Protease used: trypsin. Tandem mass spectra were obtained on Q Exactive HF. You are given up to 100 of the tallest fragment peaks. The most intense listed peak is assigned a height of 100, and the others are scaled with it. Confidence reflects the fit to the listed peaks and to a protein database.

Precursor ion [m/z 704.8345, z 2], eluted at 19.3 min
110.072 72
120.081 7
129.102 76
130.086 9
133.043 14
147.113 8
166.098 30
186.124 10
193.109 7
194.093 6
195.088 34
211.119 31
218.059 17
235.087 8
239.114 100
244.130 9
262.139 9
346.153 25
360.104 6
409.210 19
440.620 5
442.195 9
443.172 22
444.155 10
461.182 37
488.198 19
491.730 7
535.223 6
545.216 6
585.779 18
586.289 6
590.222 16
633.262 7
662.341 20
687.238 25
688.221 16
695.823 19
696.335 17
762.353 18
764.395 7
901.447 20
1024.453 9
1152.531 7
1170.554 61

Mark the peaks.
110.072 [immonium H], 120.081 [immonium F], 129.102 [y1-H2O], 130.086 [y1-NH3], 147.113 [y1], 195.088 [int HG], 211.119 [a2], 239.114 [b2], 244.130 [y2-H2O], 262.139 [y2], 409.210 [y3], 442.195 [b9-H2O++], 491.730 [b10-H2O++], 535.223 [int PGDHGA], 585.779 [y11++], 695.823 [precursor-H2O++], 764.395 [y7], 901.447 [y8], 1170.554 [y11]

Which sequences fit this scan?
HTPGDHGAQVFDK [secure, 99%]

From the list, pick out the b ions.
b2.